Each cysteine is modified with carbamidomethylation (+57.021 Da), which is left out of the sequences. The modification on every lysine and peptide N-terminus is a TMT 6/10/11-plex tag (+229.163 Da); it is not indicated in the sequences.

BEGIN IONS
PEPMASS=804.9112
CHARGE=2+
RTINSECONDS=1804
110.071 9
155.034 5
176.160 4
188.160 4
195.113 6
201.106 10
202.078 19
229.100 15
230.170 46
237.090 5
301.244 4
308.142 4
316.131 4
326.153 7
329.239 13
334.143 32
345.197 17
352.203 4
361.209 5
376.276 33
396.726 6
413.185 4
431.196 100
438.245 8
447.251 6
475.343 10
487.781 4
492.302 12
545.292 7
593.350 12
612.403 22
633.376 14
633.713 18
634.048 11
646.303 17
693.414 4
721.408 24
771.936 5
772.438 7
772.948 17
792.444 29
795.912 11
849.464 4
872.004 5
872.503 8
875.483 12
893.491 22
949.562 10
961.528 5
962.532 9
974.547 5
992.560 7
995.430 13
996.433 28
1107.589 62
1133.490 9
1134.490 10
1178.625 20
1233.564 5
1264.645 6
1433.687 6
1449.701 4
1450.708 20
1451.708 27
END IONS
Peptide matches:
  VYTQATVDAPPMS 0.99
Formula: C68[13C]4H114N15[15N]O23S
Calculated mass: 1607.8068 Da
Mass error: +0.7 ppm
Explained intensity: 52%
Backbone bonds with an ion: 11 of 12
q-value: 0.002
Measured neutral mass: 1607.808 Da
Order taken from the database: M12-S13
Fragment assignments: internal PP = 195.113 | internal PM-CO = 201.106 | internal PM = 229.100 | intact tag = 230.170 | y2 = 237.090 | a1 = 301.244 | y3-H2O = 316.131 | internal PPM = 326.153 | b1 = 329.239 | y3 = 334.143 | y4-H2O = 413.185 | y4 = 431.196 | b2 = 492.302 | b3 = 593.350 | a4 = 693.414 | b4 = 721.408 | b5 = 792.444 | precursor-H2O++ = 795.912 | b6-H2O = 875.483 | b6 = 893.491 | b7-H2O = 974.547 | b7 = 992.560 | b8 = 1107.589 | b9 = 1178.625

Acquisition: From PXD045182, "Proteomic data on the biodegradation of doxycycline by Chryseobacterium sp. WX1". Sample from Chryseobacterium sp. P567. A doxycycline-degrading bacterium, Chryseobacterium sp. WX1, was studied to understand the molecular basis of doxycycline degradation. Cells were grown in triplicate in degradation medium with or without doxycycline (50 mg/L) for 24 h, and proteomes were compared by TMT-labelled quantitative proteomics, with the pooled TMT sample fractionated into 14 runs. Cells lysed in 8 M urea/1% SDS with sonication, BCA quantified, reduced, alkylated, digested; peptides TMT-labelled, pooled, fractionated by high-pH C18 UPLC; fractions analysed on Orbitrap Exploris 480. Digestion protease: trypsin. Fragment spectra were generated by HCD and measured on Orbitrap Exploris 480.